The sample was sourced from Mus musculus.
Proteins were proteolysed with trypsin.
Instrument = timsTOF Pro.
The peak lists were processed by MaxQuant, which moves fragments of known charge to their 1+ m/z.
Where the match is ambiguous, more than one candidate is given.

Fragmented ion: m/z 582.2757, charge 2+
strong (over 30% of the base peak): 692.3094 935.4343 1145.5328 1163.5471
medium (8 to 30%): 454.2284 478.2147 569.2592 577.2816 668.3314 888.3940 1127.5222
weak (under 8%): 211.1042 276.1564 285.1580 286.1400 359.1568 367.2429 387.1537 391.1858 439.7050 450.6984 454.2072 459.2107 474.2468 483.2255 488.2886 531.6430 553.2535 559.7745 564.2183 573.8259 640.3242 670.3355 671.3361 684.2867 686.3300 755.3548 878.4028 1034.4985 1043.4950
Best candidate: EVGK[Carboxymethyl]DVSDEK
Confidence: 0.75
Matched peaks:
211.1042,b2-H2O
276.1564,y2
286.1400,b3
359.1568,int. GK[Carboxymethyl]D
391.1858,y3
439.7050,y7^2
454.2284,b4-H2O
459.2107,y8-H2O^2
478.2147,y4
569.2592,b5-H2O
577.2816,y5
668.3314,b6-H2O
686.3300,b6
692.3094,y6
755.3548,b7-H2O
878.4028,y7
888.3940,b8
935.4343,y8
1034.4985,y9
1163.5471,precursor